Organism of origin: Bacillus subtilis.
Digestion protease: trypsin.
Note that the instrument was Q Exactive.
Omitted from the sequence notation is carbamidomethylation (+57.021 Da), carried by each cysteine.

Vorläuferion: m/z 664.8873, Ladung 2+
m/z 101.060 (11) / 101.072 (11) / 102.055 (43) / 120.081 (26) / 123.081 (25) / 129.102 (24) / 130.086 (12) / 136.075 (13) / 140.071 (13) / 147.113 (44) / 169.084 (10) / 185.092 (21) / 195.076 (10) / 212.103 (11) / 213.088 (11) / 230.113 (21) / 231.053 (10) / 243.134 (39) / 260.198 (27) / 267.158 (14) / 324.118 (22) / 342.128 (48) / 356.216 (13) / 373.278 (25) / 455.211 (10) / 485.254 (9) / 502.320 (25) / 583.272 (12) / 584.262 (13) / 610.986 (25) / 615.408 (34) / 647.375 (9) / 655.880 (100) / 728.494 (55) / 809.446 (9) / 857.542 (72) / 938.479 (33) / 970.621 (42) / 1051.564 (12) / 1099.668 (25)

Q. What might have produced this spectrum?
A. QTELELLELLK (high)

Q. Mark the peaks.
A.
ion	m/z
a1	101.072
imm(E)	102.055
y1-H2O	129.102
y1-NH3	130.086
y1	147.113
b2-H2O	212.103
b2-NH3	213.088
b2	230.113
internal EL	243.134
y2	260.198
b3-NH3	342.128
internal LEL	356.216
y3	373.278
b4-NH3	455.211
y4	502.320
b5-H2O	583.272
b5-NH3	584.262
y5	615.408
prec-H2O++	655.880
y6	728.494
b7-H2O	809.446
y7	857.542
b8-H2O	938.479
y8	970.621
b9-H2O	1051.564
y9	1099.668

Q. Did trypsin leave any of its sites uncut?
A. Count: 0.

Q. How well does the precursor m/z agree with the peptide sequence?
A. A theoretical m/z of 664.8872 puts the error at +0.1 ppm.

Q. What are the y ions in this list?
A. y1, y2, y3, y4, y5, y6, y7, y8 and y9.

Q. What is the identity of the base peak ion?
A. mz=655.880; ion=prec-H2O++; description=the whole peptide after loss of water